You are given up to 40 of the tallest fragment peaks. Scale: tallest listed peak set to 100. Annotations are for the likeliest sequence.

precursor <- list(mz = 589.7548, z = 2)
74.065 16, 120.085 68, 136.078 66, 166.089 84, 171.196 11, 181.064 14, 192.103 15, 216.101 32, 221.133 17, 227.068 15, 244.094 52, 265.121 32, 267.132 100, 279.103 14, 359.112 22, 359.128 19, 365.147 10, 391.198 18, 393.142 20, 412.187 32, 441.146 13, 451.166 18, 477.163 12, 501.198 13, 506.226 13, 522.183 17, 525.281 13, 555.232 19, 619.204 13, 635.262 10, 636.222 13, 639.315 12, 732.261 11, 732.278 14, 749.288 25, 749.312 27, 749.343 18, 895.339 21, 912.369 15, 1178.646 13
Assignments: 166.089 y(1) +F | 267.132 y(2) +T | 244.094 b(2) +NE | 522.183 b(4) +DY | 636.222 b(5) +N | 749.312 b(6) +L | 912.369 b(7) +Y | 412.187 y(3)-H2O | 525.281 y(4)-H2O | 639.315 y(5)-H2O | 227.068 b(2)-NH3 | 619.204 b(5)-NH3 | 732.278 b(6)-NH3 | 895.339 b(7)-NH3 | 216.101 a(2) | 391.198 internal-YNL | 393.142 internal-DYN | 506.226 internal-DYNL | 136.078 imm. Y
Rank 1: NEDYNLYTF (99%)
Mods: none; Calculated monoisotopic mass: 1177.4928 Da; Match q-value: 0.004; Protein match: DDB1- and CUL4-associated factor 13 (DCAF13, Q9NV06); Precursor neutral mass: 1177.495 Da; Residues whose order the peaks leave open: N1-E2, D3-Y4

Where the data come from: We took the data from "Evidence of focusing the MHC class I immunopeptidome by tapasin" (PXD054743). Sample origin: Homo sapiens. Experimental condition: strain: LCL 721.220; material: B-lymphoblast cell line; genotype: HLA-B*44:05 with tapasin; extract: MHC class I immunoaffinity purified peptides, acid eluted; fraction: 2. The peptides were measured without protease digestion. Data acquired on TripleTOF 5600.